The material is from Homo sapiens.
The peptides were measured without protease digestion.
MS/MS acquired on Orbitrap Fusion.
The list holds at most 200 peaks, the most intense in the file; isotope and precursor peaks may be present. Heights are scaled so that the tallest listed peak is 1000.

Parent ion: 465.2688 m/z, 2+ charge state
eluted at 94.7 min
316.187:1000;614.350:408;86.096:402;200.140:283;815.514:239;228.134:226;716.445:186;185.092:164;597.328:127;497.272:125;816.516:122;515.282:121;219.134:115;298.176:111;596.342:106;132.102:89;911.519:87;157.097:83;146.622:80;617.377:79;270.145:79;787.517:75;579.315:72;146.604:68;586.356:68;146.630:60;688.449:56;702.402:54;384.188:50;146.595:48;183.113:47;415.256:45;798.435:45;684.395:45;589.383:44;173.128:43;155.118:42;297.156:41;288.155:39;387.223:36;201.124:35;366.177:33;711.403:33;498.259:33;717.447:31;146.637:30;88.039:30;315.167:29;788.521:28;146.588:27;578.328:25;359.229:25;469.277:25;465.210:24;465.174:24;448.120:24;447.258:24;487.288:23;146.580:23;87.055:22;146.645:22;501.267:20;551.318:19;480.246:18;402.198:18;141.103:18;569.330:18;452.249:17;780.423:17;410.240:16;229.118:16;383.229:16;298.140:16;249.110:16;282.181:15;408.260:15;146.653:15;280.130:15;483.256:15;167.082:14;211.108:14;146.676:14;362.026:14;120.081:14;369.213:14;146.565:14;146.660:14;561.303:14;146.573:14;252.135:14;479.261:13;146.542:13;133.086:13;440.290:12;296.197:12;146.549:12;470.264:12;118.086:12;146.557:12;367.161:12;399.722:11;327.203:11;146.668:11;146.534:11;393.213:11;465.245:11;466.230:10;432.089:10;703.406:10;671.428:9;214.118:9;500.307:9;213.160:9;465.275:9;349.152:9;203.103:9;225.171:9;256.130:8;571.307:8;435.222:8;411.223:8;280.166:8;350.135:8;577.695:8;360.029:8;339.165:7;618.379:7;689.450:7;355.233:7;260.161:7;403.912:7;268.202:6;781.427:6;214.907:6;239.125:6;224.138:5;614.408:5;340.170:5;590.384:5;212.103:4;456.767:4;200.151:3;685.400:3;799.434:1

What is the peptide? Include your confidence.
NLSSLVPSL
Confidence: firm, 99%

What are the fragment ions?
y1 132.102
y2 219.134
y3 316.187
y4 415.256
y7 702.402
b2 228.134
b3 315.167
b4 402.198
b5 515.282
b6 614.350
b7 711.403
b8 798.435
y2-H2O 201.124
y3-H2O 298.176
y7-H2O 684.395
b2-NH3 211.108
b3-H2O 297.156
b3-NH3 298.140
b4-H2O 384.188
b5-H2O 497.272
b5-NH3 498.259
b6-H2O 596.342
b6-NH3 597.328
b8-H2O 780.423
a1 87.055
a2 200.140
a5 487.288
a6 586.356
internal PS-CO 157.097
internal PS-H2O 167.082
internal PS 185.092
internal LV 213.160
internal LSS-H2O 270.145
internal LSS 288.155
internal SSLV 387.223
immonium L/I 86.096
y7-H2O M+1 685.400
y7 M+1 703.406
b8-H2O M+1 781.427
b8 M+1 799.434

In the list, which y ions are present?
y1, y2, y3, y4 and y7.